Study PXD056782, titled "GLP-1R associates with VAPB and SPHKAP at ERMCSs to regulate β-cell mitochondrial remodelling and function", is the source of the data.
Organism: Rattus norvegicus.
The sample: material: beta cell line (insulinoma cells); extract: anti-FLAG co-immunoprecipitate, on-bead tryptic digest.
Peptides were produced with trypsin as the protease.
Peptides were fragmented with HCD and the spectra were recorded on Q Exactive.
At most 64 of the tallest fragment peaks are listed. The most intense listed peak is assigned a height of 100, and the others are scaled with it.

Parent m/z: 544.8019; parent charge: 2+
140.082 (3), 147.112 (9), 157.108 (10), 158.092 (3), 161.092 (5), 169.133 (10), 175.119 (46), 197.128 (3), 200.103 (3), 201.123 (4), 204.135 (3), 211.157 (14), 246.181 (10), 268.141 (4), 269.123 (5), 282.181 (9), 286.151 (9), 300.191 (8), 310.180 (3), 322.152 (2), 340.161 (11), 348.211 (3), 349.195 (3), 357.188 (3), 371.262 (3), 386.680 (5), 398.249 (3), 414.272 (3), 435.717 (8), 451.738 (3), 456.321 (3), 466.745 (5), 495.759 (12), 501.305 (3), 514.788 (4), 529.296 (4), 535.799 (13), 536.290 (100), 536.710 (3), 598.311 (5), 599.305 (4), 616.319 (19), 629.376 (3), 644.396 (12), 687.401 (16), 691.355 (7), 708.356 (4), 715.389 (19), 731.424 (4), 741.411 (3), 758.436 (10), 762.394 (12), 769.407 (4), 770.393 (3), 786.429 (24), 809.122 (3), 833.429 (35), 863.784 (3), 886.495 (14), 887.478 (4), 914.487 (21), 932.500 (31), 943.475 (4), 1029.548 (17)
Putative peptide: RVAAMSVAQR (very high, 99%)
Modifications: none
Chemical formula: C44H81N17O13S
Calculated mass: 1087.5920 Da
Precursor error: -2.6 ppm
Intensity explained: 67%
Backbone bonds with an ion: 9 of 9
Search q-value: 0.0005
Precursor neutral mass: 1087.589 Da
Assignments: p-NH3(2+) 536.290, y1 175.119, y8 833.429, y9 932.500, b8 786.429, b9 914.487, b6 616.319, b7 715.389, a7 687.401, a9 886.495, p-H2O(2+) 535.799, y7 762.394, y1-H2O 157.108, a8 758.436, y2-NH3 286.151, y6 691.355, y9(2+) 466.745, b6-H2O 598.311, b5 529.296, b6-NH3 599.305, b8-NH3 769.407, y3-NH3 357.188, y1-NH3 158.092, b4 398.249, int(AQ) 200.103, b7-H2O(2+) 349.195